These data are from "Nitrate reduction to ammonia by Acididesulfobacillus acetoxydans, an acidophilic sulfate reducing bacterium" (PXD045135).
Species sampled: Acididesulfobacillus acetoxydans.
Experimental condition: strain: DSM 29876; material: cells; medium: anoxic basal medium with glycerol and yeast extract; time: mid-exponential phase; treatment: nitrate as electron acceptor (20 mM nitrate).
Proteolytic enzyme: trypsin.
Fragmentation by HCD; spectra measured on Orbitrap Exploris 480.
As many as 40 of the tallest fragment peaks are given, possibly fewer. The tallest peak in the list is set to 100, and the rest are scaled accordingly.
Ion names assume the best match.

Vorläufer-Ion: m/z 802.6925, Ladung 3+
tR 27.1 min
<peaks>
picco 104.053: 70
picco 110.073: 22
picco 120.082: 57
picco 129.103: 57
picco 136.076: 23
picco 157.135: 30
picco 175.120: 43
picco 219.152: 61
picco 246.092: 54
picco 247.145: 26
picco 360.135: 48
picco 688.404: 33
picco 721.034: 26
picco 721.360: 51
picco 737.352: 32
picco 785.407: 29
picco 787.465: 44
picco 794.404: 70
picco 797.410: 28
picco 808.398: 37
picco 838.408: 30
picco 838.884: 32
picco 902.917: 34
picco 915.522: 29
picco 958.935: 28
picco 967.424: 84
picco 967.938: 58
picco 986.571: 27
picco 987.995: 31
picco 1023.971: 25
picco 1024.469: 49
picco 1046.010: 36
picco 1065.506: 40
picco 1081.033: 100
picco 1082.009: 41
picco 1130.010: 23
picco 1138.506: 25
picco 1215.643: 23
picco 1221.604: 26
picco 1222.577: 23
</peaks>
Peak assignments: 175.120 [y1] | 737.352 [y6] | 808.398 [y7] | 1065.506 [y9] | 1221.604 [y11] | 902.917 [y16++] | 967.424 [y17++] | 1023.971 [y18++] | 246.092 [b2] | 360.135 [b3] | 104.053 [Imm-M] | 110.073 [Imm-H] | 136.076 [Imm-Y] | 1024.469 [y18++ M+1]
ID: MNNLEEMADHGVEQANYDAVR, 0.90
Modified residues: none | Theoretical neutral mass: 2405.0376 Da | Precursor error: +7.5 ppm | Explained intensity: 37% | Bonds covered: 9 of 20 | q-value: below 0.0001 | Protein's organism: Acididesulfobacillus acetoxydans | Measured neutral mass: 2405.056 Da